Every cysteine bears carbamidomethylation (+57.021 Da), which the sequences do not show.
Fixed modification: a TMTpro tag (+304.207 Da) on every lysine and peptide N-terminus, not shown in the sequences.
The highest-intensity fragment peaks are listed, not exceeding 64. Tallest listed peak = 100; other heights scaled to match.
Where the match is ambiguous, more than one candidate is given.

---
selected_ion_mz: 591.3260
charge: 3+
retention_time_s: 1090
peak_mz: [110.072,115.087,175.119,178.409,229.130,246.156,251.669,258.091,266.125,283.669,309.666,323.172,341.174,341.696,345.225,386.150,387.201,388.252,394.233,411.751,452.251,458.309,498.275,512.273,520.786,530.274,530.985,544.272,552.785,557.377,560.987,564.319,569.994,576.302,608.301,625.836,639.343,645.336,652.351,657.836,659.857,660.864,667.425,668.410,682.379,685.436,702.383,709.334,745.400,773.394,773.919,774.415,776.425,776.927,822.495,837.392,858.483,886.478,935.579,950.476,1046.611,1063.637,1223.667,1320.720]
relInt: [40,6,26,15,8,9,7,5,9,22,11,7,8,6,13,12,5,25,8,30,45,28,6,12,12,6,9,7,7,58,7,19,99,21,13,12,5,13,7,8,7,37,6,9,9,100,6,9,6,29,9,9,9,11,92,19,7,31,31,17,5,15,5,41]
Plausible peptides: {"M(+15.99)PCQLHQVIVAR": "very strong, 99%"}
Chemical formula: C70[13C]7H131N21[15N]2O20S2; Calculated mass: 1770.9558 Da; Precursor error: +0.2 ppm; Matched intensity: 73%; Backbone bonds with an ion: 11 of 11; Protein: Calpain-2 catalytic subunit (CAPN2, P17655); Species: Homo sapiens; Observed mass: 1770.956 Da; Stretches of unproven order: none
Ion assignments: y6 (685.436), precursor-CH4SO+++ (569.994), y7 (822.495), y5 (557.377), b1 (452.251), y11 (1320.720), immonium H (110.072), y11++ (660.864), y8 (935.579), b5-CH4SO (886.478), y7++ (411.751), b4-CH4SO (773.394), y4 (458.309), y1 (175.119), b4 (837.392), b5 (950.476), y9 (1063.637), b3-CH4SO (645.336), b7++ (608.301), y3 (345.225), internal PCQ (386.150), y6-NH3 (668.410), internal HQ (266.125), y2 (246.156), b3 (709.334), b8++ (657.836), y2-NH3 (229.130), b6++ (544.272), y11-NH3++ (652.351), y10 (1223.667), internal PC (258.091), y9-NH3 (1046.611)

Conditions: Sample source (organism): Homo sapiens. Digest: trypsin. Instrument: Orbitrap Fusion Lumos, HCD.